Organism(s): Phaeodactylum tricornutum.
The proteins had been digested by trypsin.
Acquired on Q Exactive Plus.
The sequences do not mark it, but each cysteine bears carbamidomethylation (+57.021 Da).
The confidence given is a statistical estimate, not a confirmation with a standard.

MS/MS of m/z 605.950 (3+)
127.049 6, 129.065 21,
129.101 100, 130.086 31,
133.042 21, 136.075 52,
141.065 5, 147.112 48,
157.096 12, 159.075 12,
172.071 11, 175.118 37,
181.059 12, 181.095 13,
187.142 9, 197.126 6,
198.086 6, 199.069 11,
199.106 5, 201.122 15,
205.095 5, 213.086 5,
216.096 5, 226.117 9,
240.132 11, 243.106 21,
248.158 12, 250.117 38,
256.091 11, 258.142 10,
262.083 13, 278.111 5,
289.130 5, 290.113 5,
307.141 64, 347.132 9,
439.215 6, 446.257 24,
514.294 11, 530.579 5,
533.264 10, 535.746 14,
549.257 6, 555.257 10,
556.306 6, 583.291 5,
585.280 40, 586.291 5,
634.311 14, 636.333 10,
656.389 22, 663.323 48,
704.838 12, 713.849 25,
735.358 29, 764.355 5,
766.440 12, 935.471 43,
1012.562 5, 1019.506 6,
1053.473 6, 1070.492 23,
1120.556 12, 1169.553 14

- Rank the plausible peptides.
  AGNM[+15.9949]TGVVSERDYICK
Confidence: very high, 99%
Other contenders: none

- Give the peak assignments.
  147.112 is y1; 307.141 is y2; 583.291 is y4; 1070.492 is y8; 535.746 is y8^2+; 1169.553 is y9; 585.280 is y9^2+; 663.323 is y11^2+; 713.849 is y12^2+; 129.065 is b2; 243.106 is b3; 129.101 is y1-H2O; 130.086 is y1-NH3; 289.130 is y2-H2O; 290.113 is y2-NH3; 704.838 is y12-H2O^2+; 240.132 is internal TGV-H2O; 258.142 is internal TGV; 133.042 is immonium C(cam); 136.075 is immonium Y
Likely co-fragmented peptide: KADQLPLPTTK (2+), giving 248.158 is y2; 446.257 is y4; 556.306 is b5; 656.389 is y6; 766.440 is b7; 1012.562 is y9